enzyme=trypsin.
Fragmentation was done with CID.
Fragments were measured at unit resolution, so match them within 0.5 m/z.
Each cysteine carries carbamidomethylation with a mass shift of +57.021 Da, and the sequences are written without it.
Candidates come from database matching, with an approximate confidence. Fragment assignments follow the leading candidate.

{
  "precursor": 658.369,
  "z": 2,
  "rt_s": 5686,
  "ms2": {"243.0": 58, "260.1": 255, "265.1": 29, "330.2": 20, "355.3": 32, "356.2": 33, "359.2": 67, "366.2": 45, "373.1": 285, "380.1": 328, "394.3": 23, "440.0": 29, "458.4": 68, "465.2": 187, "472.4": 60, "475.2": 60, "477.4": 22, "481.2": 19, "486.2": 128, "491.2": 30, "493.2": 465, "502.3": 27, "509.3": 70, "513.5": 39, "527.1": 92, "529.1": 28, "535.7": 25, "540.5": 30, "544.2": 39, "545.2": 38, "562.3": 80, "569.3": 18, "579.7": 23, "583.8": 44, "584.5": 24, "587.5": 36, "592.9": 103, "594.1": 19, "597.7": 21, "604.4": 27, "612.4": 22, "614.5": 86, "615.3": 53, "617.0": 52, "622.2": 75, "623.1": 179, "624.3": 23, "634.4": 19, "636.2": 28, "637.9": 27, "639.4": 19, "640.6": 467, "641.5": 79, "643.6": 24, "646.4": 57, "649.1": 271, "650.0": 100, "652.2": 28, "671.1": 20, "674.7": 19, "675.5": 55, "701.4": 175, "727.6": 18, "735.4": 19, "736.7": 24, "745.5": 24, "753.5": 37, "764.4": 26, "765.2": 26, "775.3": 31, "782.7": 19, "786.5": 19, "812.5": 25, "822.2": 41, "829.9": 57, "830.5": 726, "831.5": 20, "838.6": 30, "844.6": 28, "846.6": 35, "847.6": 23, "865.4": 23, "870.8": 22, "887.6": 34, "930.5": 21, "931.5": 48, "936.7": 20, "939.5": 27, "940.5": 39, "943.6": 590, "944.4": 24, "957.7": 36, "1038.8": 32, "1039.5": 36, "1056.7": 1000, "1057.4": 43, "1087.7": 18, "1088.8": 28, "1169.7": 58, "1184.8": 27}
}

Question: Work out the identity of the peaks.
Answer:
y3 +VLK 359.2
y6 +NDI 701.4
y7 +E 830.5
y8 +I 943.6
y9 +L 1056.7
y10²⁺ +Q 592.9
b2 +MQ 260.1
b3 +L 373.1
b4 +I 486.2
b5 +E 615.3
b10 1169.7
y5-H2O 569.3
y7-H2O 812.5
b3-NH3 356.2
b8-H2O 939.5
b8-NH3 940.5
a4 458.4
y7+i 831.5
y8+i 944.4

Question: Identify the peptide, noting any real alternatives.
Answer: MQLIENDIVLK
Certainty: almost certain, 99%
Competing matches: none in contention

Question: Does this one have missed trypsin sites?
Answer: None.

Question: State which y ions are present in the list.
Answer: y3, y6, y7, y8, y9 and y10.

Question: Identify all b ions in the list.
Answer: b2, b3, b4, b5 and b10.